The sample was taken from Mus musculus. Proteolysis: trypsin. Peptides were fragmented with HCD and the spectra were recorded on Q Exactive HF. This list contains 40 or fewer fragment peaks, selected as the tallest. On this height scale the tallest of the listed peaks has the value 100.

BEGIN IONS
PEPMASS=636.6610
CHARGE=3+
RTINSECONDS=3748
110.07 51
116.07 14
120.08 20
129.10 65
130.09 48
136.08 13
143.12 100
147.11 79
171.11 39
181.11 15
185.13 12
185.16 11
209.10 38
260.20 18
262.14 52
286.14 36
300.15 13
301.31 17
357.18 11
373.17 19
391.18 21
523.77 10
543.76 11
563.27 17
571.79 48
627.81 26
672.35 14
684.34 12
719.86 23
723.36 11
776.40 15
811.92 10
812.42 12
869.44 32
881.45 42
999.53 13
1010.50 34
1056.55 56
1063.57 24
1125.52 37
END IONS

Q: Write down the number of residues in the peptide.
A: The peptide is 19 residues long.

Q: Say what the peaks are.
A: {"147.11": "y(1)+ +K", "260.20": "y(2)+ +I", "672.35": "y(6)+", "1056.55": "y(10)+", "684.34": "y(13)++ +SSH", "719.86": "y(14)++ +A", "776.40": "y(15)++ +L", "811.92": "y(16)++ +A", "869.44": "y(17)++ +D", "171.11": "b(2)+ +AV", "286.14": "b(3)+ +D", "357.18": "b(4)+ +A", "129.10": "y(1)-H2O+", "130.09": "y(1)-NH3+", "143.12": "a(2)+", "185.13": "int AL", "300.15": "int DAL", "110.07": "Imm-H", "812.42": "y(16)++ 13C"}

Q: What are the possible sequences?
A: AVDALASSHPLSSPADEIK
Conf.: 0.99

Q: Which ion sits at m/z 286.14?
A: The signal at m/z 286.14 corresponds to b(3)+, namely the first 3 residues (AVD), charge 1+.

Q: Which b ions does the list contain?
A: b2, b3 and b4.

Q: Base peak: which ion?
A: The ion a(2)+ accounts for m/z 143.12: the first 2 residues (AV), charge 1+, minus CO.